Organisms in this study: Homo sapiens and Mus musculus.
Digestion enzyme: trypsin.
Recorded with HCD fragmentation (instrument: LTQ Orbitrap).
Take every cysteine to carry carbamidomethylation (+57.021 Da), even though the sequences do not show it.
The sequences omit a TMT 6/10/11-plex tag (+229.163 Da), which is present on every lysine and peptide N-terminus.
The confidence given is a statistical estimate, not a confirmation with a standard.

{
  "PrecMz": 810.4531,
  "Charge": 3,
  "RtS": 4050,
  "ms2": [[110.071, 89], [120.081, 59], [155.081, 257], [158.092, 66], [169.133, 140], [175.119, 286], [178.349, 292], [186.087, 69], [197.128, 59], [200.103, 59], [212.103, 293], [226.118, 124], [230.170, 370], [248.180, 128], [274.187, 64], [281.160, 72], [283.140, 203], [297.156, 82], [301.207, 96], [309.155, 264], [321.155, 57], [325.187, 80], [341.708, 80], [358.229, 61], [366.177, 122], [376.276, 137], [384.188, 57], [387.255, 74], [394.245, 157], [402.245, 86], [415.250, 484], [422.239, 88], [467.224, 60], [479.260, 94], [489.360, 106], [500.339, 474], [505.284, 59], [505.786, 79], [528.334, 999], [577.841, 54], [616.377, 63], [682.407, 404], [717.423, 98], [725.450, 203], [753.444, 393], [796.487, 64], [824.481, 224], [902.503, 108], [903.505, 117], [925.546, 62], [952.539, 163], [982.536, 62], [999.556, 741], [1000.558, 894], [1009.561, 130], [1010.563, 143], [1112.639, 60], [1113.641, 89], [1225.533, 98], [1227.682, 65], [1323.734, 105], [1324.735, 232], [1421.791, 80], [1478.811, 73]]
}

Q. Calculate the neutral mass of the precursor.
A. Evaluating 3 × (m/z − 1.00728) gives 2428.337 Da.

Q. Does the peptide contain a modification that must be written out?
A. No modification to report.

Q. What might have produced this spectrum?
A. AGGLPGAAQGPPNLPGQTTIQVR [0.99]

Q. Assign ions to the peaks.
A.
528.33,b4
1000.56,y9 isotope
999.56,y9
415.25,b3
500.34,a4
682.41,b6
753.44,b7
230.17,tag ion
212.10,int PN
175.12,y1
309.16,int PPN
155.08,int PG
824.48,b8
725.45,a7
283.14,int QGP
952.54,b9
1010.56,b10 isotope
1009.56,b10
226.12,int PGA
366.18,int GPPN
903.51,y8 isotope
902.50,y8
1323.73,y12
717.42,y6
301.21,b1
479.26,int PNLPG
422.24,int PPNL
402.25,y3
297.16,int PGAA
325.19,int PNL
387.26,a3
186.09,int QG
158.09,y1-NH3
274.19,y2
796.49,a8
616.38,y5
982.54,y9-NH3
358.23,b2
1112.64,y10
200.10,int AQ
384.19,int PGQT

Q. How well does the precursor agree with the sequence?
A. The m/z should be 810.4536 in theory, so the error is -0.6 ppm.

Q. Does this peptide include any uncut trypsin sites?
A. No, none.